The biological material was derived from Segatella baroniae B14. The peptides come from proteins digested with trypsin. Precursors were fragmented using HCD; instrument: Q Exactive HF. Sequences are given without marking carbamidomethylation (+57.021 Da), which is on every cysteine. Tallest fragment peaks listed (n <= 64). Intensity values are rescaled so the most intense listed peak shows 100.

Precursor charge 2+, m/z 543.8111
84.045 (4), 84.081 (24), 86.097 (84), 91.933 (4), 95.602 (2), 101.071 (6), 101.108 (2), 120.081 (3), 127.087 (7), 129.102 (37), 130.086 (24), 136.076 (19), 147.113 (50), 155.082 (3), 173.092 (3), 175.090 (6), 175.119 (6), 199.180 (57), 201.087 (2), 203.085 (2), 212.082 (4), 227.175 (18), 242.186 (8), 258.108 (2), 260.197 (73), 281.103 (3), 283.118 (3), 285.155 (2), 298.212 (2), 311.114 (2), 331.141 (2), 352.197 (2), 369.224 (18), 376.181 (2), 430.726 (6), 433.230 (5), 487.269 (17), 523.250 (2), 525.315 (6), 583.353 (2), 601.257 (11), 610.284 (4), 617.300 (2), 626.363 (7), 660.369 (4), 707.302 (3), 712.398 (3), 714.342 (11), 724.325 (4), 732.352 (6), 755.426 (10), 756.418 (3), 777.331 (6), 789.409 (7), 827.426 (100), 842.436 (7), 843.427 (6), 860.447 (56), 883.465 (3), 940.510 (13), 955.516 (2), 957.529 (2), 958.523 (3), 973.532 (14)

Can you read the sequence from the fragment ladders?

The neutral mass calculated from the precursor m/z 543.8111 and charge 2+ is 1085.608 Da.

y series, read from the C-terminus, starting from water plus a proton (19.018):
y1 147.113: +128.095 = K
y2 260.197: +113.084 = L/I
y(n) 660.369: +400.172 = an unassigned stretch
y(n) 789.409: +129.040 = E
y(n) 860.447: +71.038 = A
y(n) 973.532: +113.085 = L/I
MH+ minus the last y ion: 113.08 = L/I

b series, N-terminal end first, starting from the mass of a proton (1.007):
b2 227.175: +226.168 = maybe L/I + L/I
b3 298.212: +71.037 = A
b5 583.353: +285.141 = maybe E + R, or V + W; order not shown
b6 712.398: +129.045 = E
b7 827.426: +115.028 = D
b8 940.510: +113.084 = L/I
Difference between MH+ less water and the last b ion: 128.09 = K

From b 583.353, y 660.369 and the neutral mass: 156.10 = R

So the match is LLAEREDLK, and its mass works out to 1085.608 Da. The masses do not tell L from I, so that choice is not read from the ladders.

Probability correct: 0.99
Labelled peaks:
84.045	immonium E-18
84.081	immonium K-17
86.097	immonium L/I
101.108	immonium K
129.102	y1-18
130.086	y1-17
147.113	y1
173.092	int AE-28
199.180	a2
201.087	int AE
227.175	b2
242.186	y2-18
260.197	y2
298.212	b3
430.726	y7^2
487.269	y8^2
583.353	b5
660.369	y5
712.398	b6
789.409	y6
827.426	b7
842.436	y7-18
843.427	y7-17
860.447	y7
940.510	b8
955.516	y8-18
973.532	y8
Probable second peptide in the scan: AMQETGVPPR [z=2] - y1 175.119, b2 203.085, b3 331.141, y3 369.224, y5 525.315, y6 626.363, y8 883.465